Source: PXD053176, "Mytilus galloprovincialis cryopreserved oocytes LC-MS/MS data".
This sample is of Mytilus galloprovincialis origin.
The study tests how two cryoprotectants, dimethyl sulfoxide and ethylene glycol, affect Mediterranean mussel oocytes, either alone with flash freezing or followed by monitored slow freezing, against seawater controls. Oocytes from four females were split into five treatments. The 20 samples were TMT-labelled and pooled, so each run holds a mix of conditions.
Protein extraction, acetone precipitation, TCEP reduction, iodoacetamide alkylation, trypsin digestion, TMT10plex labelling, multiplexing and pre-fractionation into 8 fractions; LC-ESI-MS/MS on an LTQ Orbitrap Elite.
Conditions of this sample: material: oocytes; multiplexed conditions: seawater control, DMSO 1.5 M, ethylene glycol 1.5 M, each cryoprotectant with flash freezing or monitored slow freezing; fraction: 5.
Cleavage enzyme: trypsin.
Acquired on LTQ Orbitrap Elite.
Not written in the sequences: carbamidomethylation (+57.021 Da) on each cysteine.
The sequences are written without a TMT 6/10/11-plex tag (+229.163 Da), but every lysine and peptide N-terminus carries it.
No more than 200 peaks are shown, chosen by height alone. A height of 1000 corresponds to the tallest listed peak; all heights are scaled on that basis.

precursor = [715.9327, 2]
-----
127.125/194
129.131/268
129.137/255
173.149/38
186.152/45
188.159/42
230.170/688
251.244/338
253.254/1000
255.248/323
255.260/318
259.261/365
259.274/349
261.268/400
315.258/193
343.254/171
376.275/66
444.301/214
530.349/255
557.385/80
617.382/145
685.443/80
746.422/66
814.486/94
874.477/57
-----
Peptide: ITIQESPGK
Match probability: 99%
Explained intensity: 47% | Bond coverage: 7 of 8 | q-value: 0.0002 | From protein: DNA replication licensing factor MCM2 (MGAL_10B053818, A0A8B6EC17) | Position in protein: 364-372 | Order taken from the database: P7-G8
Interpreted peaks:
127.125 reporter ion
129.131 reporter ion
129.137 reporter ion
230.170 cleaved tag
315.258 a1
343.254 b1
376.275 y1
444.301 b2
530.349 y3
557.385 b3
617.382 y4
685.443 b4
746.422 y5
814.486 b5
874.477 y6